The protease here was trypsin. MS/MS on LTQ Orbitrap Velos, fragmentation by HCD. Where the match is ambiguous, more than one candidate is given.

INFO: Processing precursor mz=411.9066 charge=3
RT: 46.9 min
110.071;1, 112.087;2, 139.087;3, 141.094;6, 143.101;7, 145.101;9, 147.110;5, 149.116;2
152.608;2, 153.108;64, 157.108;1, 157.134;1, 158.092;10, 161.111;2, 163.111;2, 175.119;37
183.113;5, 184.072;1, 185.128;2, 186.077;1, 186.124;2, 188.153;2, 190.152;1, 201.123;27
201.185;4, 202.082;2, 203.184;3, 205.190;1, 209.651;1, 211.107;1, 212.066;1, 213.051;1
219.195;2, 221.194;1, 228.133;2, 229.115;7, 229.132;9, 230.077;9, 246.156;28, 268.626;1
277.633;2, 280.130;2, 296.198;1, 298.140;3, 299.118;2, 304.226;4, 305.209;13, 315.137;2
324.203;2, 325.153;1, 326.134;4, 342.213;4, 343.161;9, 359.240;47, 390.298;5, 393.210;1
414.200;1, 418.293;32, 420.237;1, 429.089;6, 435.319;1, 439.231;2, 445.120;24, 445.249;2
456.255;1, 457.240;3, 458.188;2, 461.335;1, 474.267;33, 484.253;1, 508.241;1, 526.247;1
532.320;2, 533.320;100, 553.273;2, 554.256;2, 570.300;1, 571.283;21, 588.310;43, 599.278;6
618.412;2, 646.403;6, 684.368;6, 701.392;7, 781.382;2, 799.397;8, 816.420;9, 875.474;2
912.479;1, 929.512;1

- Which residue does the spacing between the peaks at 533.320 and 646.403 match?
  That is a gap of 113.083, so it matches leucine or isoleucine (L/I) (residue mass 113.084).

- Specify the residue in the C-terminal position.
  R = arginine.

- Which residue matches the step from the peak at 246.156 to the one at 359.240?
  For a gap of 113.084, the match is leucine or isoleucine (L/I), with residue mass 113.084.

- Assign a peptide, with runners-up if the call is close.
  (itraq8)-LDLNDLAR
Confidence: 99%
Lower-ranked matches: -

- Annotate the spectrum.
  imm. R-NH3 112.087 | y1-H2O 157.108 | int(LA-CO) 157.134 | y1-NH3 158.092 | y1 175.119 | int(LA) 185.128 | int(DL-CO) 201.123 | int(ND-CO) 202.082 | int(LN) 228.133 | int(DL) 229.115 | y2-NH3 229.132 | int(ND) 230.077 | y2 246.156 | intact tag 305.209 | y3-NH3 342.213 | int(DLN) 343.161 | y3 359.240 | a1 390.298 | int(NDLA) 414.200 | b1 418.293 | y4-H2O 456.255 | y4-NH3 457.240 | int(DLND) 458.188 | y4 474.267 | b2 533.320 | y5-H2O 570.300 | y5-NH3 571.283 | y5 588.310 | a3 618.412 | b3 646.403 | y6-NH3 684.368 | y6 701.392 | y7-NH3 799.397 | y7 816.420 | b5 875.474

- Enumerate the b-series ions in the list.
  b1, b2, b3 and b5.

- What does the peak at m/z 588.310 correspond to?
  Assignment for m/z 588.310: y5, i.e. the last 5 residues (NDLAR), charge 1+.